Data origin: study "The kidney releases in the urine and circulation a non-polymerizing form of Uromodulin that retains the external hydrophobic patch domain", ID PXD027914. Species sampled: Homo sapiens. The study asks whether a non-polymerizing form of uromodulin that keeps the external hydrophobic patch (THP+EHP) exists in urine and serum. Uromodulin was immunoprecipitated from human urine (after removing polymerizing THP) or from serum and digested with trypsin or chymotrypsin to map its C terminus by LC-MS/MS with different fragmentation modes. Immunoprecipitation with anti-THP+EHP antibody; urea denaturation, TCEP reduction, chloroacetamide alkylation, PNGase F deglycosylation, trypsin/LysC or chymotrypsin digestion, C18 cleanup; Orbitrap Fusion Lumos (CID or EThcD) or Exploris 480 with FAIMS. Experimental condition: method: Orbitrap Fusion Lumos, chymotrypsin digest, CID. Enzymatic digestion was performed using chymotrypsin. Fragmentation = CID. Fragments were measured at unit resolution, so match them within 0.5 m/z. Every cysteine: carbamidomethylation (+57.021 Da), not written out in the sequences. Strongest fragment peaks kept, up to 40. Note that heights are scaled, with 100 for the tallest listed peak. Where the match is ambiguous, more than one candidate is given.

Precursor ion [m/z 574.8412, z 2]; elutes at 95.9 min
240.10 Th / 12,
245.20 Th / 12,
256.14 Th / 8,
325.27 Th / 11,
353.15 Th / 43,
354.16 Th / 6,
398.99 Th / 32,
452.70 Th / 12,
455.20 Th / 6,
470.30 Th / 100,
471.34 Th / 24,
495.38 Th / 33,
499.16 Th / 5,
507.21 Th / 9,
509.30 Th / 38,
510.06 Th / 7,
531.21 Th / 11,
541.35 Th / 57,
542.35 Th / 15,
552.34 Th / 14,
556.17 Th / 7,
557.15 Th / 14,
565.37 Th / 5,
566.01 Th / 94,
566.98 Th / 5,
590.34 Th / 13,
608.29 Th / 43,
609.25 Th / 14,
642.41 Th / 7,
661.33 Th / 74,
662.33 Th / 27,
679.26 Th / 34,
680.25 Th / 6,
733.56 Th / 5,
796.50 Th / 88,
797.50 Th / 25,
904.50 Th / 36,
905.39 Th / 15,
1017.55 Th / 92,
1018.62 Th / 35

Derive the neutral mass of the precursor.
In daltons, 1147.668, from (m/z − 1.00728) × 2.

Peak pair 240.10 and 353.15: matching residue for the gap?
Observed difference: 113.05. Matching residue: leucine or isoleucine (L/I). Residue mass: 113.08.

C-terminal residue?
Leucine or isoleucine, written L/I.

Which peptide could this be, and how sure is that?
(pyro)-QQLPGTAPKLL, high

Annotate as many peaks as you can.
- 240.10: b2
- 245.20: y2
- 325.27: a3
- 353.15: b3
- 354.16: b3+i
- 398.99: y8^2
- 452.70: b9^2
- 455.20: y9^2
- 470.30: y4
- 471.34: y4+i
- 507.21: b5
- 509.30: b10^2
- 541.35: y5
- 542.35: y5+i
- 566.01: parent-H2O^2
- 590.34: b6-H2O
- 608.29: b6
- 609.25: b6+i
- 642.41: y6
- 661.33: b7-H2O
- 679.26: b7
- 680.25: b7+i
- 796.50: y8
- 797.50: y8+i
- 904.50: b9
- 905.39: b9+i
- 1017.55: b10
- 1018.62: b10+i

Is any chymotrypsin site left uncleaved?
Missed cleavages: 1; C-terminal to L10.

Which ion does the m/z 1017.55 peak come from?
m/z 1017.55 is assigned as b10, that is, the first 10 residues (QQLPGTAPKL), charge 1+.